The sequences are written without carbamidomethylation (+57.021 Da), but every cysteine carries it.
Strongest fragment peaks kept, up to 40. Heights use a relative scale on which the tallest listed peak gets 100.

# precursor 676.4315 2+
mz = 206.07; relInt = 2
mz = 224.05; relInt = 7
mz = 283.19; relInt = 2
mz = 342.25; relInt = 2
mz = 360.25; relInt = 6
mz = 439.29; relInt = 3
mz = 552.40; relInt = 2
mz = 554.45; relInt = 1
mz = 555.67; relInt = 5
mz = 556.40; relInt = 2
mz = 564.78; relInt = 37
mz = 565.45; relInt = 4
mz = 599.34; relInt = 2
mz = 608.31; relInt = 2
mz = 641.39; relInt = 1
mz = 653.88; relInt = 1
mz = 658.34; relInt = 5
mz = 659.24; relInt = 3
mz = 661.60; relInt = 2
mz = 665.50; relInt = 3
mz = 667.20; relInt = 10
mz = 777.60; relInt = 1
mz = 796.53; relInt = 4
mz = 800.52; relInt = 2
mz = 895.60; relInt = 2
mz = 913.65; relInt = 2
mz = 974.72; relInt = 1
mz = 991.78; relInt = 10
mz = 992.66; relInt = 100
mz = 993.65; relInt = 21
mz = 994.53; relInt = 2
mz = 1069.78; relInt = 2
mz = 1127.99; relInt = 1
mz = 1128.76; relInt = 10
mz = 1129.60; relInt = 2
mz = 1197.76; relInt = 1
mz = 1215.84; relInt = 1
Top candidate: SK(+8.01)K(+8.01)PVMLIGVGAK(+8.01)
ID confidence: 0.99
PTMs: a heavy SILAC label on K2, a heavy SILAC label on K3 and a heavy SILAC label on K13
Share of listed intensity explained: 82%
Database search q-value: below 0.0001
Source protein: Pyruvate oxidase (poxB, A0A0H3KIX5)
Protein's organism: Staphylococcus aureus
Precursor neutral mass: 1350.848 Da
Interpreted peaks:
mz = 206.07; relInt = 2; assignment = ?
mz = 224.05; relInt = 7; assignment = b2
mz = 283.19; relInt = 2; assignment = y3
mz = 342.25; relInt = 2; assignment = b3-H2O
mz = 360.25; relInt = 6; assignment = b3
mz = 439.29; relInt = 3; assignment = ?
mz = 552.40; relInt = 2; assignment = y6
mz = 554.45; relInt = 1; assignment = ?
mz = 555.67; relInt = 5; assignment = ?
mz = 556.40; relInt = 2; assignment = b5
mz = 564.78; relInt = 37; assignment = y11²⁺
mz = 565.45; relInt = 4; assignment = ?
mz = 599.34; relInt = 2; assignment = b12²⁺
mz = 608.31; relInt = 2; assignment = ?
mz = 641.39; relInt = 1; assignment = ?
mz = 653.88; relInt = 1; assignment = ?
mz = 658.34; relInt = 5; assignment = ?
mz = 659.24; relInt = 3; assignment = ?
mz = 661.60; relInt = 2; assignment = ?
mz = 665.50; relInt = 3; assignment = y7
mz = 667.20; relInt = 10; assignment = parent-H2O²⁺
mz = 777.60; relInt = 1; assignment = ?
mz = 796.53; relInt = 4; assignment = y8
mz = 800.52; relInt = 2; assignment = b7
mz = 895.60; relInt = 2; assignment = ?
mz = 913.65; relInt = 2; assignment = b8
mz = 974.72; relInt = 1; assignment = ?
mz = 991.78; relInt = 10; assignment = ?
mz = 992.66; relInt = 100; assignment = y10
mz = 993.65; relInt = 21; assignment = y10 M+1
mz = 994.53; relInt = 2; assignment = ?
mz = 1069.78; relInt = 2; assignment = b10
mz = 1127.99; relInt = 1; assignment = ?
mz = 1128.76; relInt = 10; assignment = y11
mz = 1129.60; relInt = 2; assignment = y11 M+1
mz = 1197.76; relInt = 1; assignment = b12
mz = 1215.84; relInt = 1; assignment = ?

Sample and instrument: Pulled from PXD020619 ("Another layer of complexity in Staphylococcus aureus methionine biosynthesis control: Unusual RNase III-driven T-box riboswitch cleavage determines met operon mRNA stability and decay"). The specimen is from Staphylococcus aureus subsp. aureus str. Newman. Conditions of this sample: strain: Newman; material: cells; medium: chemically defined medium without methionine; treatment: methionine addition after methionine deprivation; dose: 10 mM methionine. The enzyme used for digestion was trypsin. MS2 resolution: low (0.5 m/z tolerance).